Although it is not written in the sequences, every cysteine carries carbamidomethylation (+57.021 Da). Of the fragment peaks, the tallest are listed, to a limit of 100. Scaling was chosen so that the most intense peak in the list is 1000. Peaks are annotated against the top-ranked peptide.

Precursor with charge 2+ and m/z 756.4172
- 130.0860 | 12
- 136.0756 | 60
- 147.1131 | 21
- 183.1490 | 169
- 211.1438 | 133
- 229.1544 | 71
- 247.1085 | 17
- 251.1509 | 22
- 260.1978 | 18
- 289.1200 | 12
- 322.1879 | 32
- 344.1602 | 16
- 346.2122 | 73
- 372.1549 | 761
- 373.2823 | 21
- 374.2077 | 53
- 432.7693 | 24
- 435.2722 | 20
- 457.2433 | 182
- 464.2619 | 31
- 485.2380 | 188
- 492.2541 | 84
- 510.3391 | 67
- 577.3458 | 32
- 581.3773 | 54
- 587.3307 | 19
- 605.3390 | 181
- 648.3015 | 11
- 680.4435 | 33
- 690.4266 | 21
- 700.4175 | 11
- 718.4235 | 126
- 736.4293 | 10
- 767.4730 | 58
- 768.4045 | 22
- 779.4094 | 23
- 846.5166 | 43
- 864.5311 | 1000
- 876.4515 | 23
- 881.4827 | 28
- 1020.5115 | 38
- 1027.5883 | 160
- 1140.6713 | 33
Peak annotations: 130.0860 -> y1-NH3, 136.0756 -> imm(Y), 147.1131 -> y1, 183.1490 -> PL-CO internal, 211.1438 -> PL internal, 247.1085 -> a2, 251.1509 -> HL internal, 260.1978 -> y2, 322.1879 -> AHL internal, 344.1602 -> a3, 372.1549 -> b3, 373.2823 -> y3, 374.2077 -> YPL internal, 432.7693 -> y8++, 435.2722 -> AHLL internal, 457.2433 -> a4, 485.2380 -> b4, 492.2541 -> PSVAH internal, 510.3391 -> y4, 581.3773 -> y5, 605.3390 -> PSVAHL internal, 648.3015 -> b5, 680.4435 -> y6, 767.4730 -> y7, 846.5166 -> y8-H2O, 864.5311 -> y8, 1027.5883 -> y9, 1140.6713 -> y10
Proposed sequence: (pyro)-QYPLYPSVAHLLK (prob. 99%)
Mods: cyclisation to pyroglutamate on the N-terminus; Molecular formula: C74H110N16O18; Calculated mass: 1510.8184 Da; Precursor mass error: +1.0 ppm; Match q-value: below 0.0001; Protein: Uncharacterized protein (SMACR_00137, A0A8S8ZMI0); Residues: 107-119; Organism: Sordaria macrospora; Observed mass: 1510.820 Da; Order not shown by the fragments: Q1-P3

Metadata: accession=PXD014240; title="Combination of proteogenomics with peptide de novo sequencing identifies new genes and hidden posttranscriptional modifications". The sample under study is from Sordaria macrospora. Recorded for this sample: strain: R19027 (wild type); genotype: wild type; genome: PRJNA391581; material: mycelium; time: 7 days; medium: BMM liquid medium; method: trypsin digestion, pH 8. The protein sample was treated with trypsin for digestion.